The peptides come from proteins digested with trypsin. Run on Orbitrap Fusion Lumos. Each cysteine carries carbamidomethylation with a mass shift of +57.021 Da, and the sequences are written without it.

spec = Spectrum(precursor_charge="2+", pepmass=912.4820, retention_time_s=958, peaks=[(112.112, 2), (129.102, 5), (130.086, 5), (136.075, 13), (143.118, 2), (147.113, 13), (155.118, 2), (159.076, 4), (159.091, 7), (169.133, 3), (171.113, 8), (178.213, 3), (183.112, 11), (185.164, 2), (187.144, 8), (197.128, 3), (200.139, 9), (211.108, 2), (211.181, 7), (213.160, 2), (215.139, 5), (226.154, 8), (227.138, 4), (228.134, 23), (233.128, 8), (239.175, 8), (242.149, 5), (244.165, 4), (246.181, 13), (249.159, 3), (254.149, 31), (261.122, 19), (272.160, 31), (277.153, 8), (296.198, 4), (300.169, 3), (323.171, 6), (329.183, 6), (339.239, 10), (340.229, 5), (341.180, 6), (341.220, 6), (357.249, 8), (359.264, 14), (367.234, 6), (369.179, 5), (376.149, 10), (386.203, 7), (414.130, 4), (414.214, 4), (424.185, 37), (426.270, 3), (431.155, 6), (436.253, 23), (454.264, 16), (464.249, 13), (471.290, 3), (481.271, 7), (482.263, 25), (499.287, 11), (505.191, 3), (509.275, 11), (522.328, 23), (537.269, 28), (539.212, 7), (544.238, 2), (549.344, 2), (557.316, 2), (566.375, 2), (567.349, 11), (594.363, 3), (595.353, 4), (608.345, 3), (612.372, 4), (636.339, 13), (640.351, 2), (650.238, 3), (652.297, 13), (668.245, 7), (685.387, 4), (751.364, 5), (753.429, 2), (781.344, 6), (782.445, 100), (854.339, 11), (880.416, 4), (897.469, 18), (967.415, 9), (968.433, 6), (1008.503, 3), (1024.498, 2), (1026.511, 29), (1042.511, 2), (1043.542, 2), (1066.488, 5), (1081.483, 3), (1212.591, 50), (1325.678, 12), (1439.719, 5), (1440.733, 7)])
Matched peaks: 129.102 (y1-18), 130.086 (y1-17), 136.075 (immonium Y), 143.118 (a2), 147.113 (y1), 159.076 (internal-GT), 159.091 (immonium W), 171.113 (b2), 185.164 (internal-LV-28), 187.144 (internal-TL-28), 197.128 (internal-TL-18), 200.139 (internal-LN-28), 213.160 (internal-LV), 215.139 (internal-TL), 228.134 (internal-LN), 233.128 (internal-PY-28), 244.165 (a3), 246.181 (y2), 249.159 (internal-YL-28), 254.149 (b3-18), 261.122 (internal-PY), 272.160 (b3), 277.153 (internal-YL), 300.169 (internal-LW), 329.183 (internal-TLN), 341.220 (internal-LNL), 359.264 (y3), 367.234 (b4-18), 376.149 (internal-DPY), 386.203 (internal-GTLN), 414.214 (internal-NLW), 424.185 (internal-PYY), 431.155 (internal-WED), 471.290 (a5), 481.271 (b5-18), 482.263 (b5-17), 499.287 (b5), 505.191 (internal-EDPY), 522.328 (y4), 537.269 (internal-PYYL), 539.212 (internal-DPYY), 544.238 (internal-LWED), 594.363 (b6-18), 612.372 (b6), 636.339 (internal-PYYLV), 685.387 (y5), 782.445 (y6), 897.469 (y7), 1008.503 (y8-18), 1024.498 (b9-18), 1026.511 (y8), 1042.511 (b9), 1212.591 (y9), 1325.678 (y10), 1439.719 (y11), 1440.733 (y11 isotope)
Possible identities:
- LGTLNLWEDPYYLVK (0.99)
PTMs: none; Molecular formula: C88H130N18O24; Calculated mass: 1822.9505 Da; Error: -0.6 ppm; Intensity explained: 72%; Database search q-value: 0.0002; Neutral mass: 1822.949 Da